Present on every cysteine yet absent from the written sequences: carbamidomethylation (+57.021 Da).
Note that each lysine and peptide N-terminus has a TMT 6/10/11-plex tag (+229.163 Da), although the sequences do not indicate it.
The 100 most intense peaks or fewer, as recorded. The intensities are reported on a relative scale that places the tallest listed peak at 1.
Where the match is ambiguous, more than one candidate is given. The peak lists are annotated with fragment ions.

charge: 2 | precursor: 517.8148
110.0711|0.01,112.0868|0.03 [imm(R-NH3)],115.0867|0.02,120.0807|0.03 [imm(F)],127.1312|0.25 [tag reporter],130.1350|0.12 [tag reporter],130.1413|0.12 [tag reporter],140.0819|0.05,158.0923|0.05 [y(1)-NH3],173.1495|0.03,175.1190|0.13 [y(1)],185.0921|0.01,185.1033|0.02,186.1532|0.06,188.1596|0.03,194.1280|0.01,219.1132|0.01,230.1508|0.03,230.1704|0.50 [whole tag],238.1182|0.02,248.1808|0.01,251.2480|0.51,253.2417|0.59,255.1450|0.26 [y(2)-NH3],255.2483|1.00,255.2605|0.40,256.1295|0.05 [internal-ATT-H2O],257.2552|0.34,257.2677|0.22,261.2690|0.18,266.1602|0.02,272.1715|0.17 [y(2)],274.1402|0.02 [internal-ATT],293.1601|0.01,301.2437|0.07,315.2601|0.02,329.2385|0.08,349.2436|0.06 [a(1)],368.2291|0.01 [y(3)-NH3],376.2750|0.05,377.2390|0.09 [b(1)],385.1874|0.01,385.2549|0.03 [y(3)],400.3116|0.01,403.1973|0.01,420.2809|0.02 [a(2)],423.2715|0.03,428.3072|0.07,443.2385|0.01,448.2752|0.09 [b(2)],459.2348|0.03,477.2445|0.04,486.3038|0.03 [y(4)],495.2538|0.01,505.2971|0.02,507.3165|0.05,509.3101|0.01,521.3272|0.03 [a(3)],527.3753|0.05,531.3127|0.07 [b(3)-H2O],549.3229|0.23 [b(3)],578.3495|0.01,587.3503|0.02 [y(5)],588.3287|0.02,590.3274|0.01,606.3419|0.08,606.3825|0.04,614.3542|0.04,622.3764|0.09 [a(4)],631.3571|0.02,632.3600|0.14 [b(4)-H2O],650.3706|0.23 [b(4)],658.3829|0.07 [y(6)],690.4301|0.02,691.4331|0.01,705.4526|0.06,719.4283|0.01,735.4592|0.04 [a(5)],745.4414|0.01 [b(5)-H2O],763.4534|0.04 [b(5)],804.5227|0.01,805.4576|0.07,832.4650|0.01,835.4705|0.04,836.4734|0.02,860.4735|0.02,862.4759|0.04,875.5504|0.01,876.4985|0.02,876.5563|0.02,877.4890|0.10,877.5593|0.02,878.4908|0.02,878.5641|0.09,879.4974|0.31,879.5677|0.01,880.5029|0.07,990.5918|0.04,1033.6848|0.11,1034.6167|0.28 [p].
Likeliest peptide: FATTIPR
Est. probability: 99%
Modified residues: only the fixed ones
Calculated mass: 1033.6123 Da
Species: Cyprinodon variegatus
Neutral mass: 1033.615 Da
Residues the ladder does not order: none

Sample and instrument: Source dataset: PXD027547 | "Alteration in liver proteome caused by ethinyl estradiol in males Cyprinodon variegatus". Sample from Cyprinodon variegatus. The sample: run type: fraction series; material: liver; sex: male; TMT mix: 5 ethinyl estradiol 100 ng/L pools and 5 solvent control (DMSO) pools; time: 7 days exposure. Cleaved with trypsin. Acquisition was done on LTQ Orbitrap Elite.